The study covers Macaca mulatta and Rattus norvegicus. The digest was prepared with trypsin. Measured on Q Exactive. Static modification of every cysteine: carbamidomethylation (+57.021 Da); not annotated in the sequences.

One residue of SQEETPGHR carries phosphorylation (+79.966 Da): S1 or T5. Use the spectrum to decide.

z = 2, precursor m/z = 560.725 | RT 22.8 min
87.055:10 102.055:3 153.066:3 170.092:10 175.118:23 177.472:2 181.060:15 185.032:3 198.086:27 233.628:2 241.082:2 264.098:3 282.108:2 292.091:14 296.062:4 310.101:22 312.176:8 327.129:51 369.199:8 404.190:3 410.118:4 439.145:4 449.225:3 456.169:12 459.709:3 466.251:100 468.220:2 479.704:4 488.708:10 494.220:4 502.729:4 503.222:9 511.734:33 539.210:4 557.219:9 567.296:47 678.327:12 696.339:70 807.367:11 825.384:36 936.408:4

The site is S1: S(ph)QEETPGHR. y5 at 567.296, y6 at 696.339 and y7 at 825.384: consistent with S1, not with T5.

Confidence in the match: very strong
Explained peaks:
mz,ion
175.118,y1
312.176,y2
369.199,y3
466.251,y4
233.628,y4(2+)
567.296,y5
696.339,y6
825.384,y7
296.062,b2
449.225,y4-NH3
678.327,y6-H2O
807.367,y7-H2O
404.190,y7-H2O(2+)
936.408,y8-NH3
468.220,y8-H2O(2+)
198.086,b2-H3PO4
327.129,b3-H3PO4
456.169,b4-H3PO4
557.219,b5-H3PO4
511.734,precursor-H3PO4(2+)
102.055,E immonium